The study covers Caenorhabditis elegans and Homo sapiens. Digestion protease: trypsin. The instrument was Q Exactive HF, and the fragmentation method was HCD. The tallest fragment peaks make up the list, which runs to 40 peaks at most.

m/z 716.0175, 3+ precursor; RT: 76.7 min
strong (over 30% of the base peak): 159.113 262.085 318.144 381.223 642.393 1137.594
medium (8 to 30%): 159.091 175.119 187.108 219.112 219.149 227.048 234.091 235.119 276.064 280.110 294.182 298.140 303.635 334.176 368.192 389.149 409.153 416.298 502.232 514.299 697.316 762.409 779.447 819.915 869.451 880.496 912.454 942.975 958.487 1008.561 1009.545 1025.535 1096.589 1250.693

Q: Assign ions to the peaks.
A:
416.30  y3
642.39  y5
779.45  y6
880.50  y7
1008.56  y8
1137.59  y9
1250.69  y10
762.41  y12 2+
819.92  y13 2+
869.45  y14 2+
942.98  y15 2+
262.09  b2
409.15  b3
381.22  y6-H2O 2+
234.09  a2
235.12  int(HP)
276.06  int(DC(+57.02))
389.15  int(DC(+57.02)L)
502.23  int(DC(+57.02)LI)

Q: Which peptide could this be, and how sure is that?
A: TC(+57.02)FVDC(+57.02)LIEQTHPEIRK 99%

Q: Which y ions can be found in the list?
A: y3, y5, y6, y7, y8, y9, y10, y12, y13, y14 and y15.

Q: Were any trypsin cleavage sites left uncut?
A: The peptide has 1, after R16.

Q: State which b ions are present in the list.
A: b2 and b3.